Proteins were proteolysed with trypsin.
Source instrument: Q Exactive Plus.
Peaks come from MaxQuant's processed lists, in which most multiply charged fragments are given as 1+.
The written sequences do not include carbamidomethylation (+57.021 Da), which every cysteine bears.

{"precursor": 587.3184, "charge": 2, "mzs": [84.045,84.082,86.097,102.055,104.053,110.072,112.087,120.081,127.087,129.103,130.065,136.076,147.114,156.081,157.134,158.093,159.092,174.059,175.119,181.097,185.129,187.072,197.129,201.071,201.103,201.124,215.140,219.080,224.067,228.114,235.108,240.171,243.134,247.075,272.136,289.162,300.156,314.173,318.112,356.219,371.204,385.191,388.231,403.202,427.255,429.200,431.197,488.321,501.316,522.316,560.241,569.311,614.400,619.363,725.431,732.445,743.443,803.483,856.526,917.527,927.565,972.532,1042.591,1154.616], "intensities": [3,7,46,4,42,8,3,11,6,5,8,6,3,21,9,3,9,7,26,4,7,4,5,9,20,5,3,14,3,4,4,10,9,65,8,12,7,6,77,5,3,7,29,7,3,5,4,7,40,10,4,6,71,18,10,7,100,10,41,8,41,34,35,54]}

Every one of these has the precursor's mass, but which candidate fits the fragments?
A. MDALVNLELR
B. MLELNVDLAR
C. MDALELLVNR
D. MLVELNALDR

C, MDALELLVNR. In terms of matched b and y ions, the counts are 8 for A, 2 for B, 13 for C and 2 for D.

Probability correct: 0.99
Marked peaks:
84.045  imm(E-H2O)
86.097  imm(L/I)
102.055  imm(E)
104.053  imm(M)
112.087  imm(R-NH3)
157.134  internal AL-CO
158.093  y(1)-NH3
175.119  y(1)
185.129  internal AL
187.072  internal DA
215.140  internal LE-CO
219.080  a(2)
243.134  internal LE
247.075  b(2)
272.136  y(2)-NH3
289.162  y(2)
300.156  internal DAL
314.173  internal ALE
318.112  b(3)
356.219  internal LEL
371.204  y(3)-NH3
388.231  y(3)
403.202  a(4)
427.255  internal ALEL
429.200  internal DALE
431.197  b(4)
501.316  y(4)
560.241  b(5)
614.400  y(5)
725.431  y(6)-H2O
743.443  y(6)
856.526  y(7)
927.565  y(8)
1042.591  y(9)